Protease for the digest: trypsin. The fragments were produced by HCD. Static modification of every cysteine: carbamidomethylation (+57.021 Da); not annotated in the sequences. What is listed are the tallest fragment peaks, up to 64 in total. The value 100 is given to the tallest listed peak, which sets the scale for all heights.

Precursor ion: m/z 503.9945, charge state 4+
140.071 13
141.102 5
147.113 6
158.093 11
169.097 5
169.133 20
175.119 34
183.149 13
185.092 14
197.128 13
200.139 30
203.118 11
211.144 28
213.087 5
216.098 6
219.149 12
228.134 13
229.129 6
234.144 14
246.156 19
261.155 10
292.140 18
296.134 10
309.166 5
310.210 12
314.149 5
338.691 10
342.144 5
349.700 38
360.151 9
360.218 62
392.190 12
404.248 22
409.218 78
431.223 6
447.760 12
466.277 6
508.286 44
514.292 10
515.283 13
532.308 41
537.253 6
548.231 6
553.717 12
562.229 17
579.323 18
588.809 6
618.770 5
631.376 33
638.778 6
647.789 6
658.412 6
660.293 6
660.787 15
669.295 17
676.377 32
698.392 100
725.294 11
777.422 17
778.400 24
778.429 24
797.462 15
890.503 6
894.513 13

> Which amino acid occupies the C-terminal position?
It is arginine (R).

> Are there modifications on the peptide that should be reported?
Yes, it carries carbamylation on the N-terminus.

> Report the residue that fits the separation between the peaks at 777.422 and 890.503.
The peaks are 113.081 apart, matching leucine or isoleucine (L/I) with residue mass 113.084.

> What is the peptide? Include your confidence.
(carb)-KHNNCMASHLTPAVYAR
Probability correct: 99%

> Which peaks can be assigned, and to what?
409.218 -> y3, 508.286 -> y4, 175.119 -> y1, 676.377 -> y6, 246.156 -> y2, 579.323 -> y5, 292.140 -> b2-NH3, 777.422 -> y7, 669.295 -> b11++, 562.229 -> b9++, 660.787 -> b11-NH3++, 553.717 -> b9-NH3++, 392.190 -> y3-NH3, 158.093 -> y1-NH3, 338.691 -> y6++, 296.134 -> int ASH, 514.292 -> y9++, 229.129 -> y2-NH3, 537.253 -> b4, 660.293 -> b11-H2O++, 890.503 -> y8, 309.166 -> b2, 618.770 -> b10++

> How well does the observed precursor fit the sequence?
The m/z calculates to 503.9940, so the error is +1.0 ppm.

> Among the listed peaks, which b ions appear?
b2, b4, b9, b10 and b11.

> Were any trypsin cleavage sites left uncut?
The peptide has 1, after K1.